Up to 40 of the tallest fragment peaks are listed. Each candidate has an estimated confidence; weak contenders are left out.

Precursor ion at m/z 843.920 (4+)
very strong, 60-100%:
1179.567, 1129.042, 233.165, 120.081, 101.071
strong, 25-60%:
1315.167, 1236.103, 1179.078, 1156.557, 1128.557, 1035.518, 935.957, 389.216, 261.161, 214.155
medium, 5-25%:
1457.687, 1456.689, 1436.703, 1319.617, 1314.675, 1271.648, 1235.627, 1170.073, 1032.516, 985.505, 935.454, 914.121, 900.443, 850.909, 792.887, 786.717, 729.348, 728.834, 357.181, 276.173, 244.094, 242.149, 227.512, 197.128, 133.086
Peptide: FLQIDQSAITGESLAVDKHYGDQTFSSSTVK
Posterior probability: 90%
Other candidates: nothing close
Modifications: none; Elemental formula: C148H230N38O52; Calculated monoisotopic mass: 3371.6521 Da; Share of listed intensity explained: 70%; Backbone bonds with an ion: 12 of 30; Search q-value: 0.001; Organism: Saccharomyces cerevisiae; Measured neutral mass: 3371.651 Da; Peptide ends: one end was not made by the enzyme
Peak assignments: 101.071 Imm-Q; 120.081 Imm-F; 214.155 int LQ-CO; 233.165 a2+; 242.149 int LQ; 244.094 int DQ; 261.161 b2+; 357.181 int QID; 389.216 b3+; 728.834 y13++; 792.887 y14++; 935.454 y17++; 935.957 y17++ isotope; 1035.518 y19++; 1128.557 y21++; 1129.042 b21-NH3++; 1156.557 y11+; 1170.073 y22-H2O++; 1179.078 y22++; 1235.627 y23++; 1314.675 y25++; 1315.167 y25++ isotope; 1319.617 y12+; 1456.689 y13+; 1457.687 y13+ isotope

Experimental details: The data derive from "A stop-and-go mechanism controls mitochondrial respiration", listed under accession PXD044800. Organism(s): Saccharomyces cerevisiae. Sample conditions: material: mitochondria. Protease used: trypsin. The instrument used was Orbitrap Exploris 480.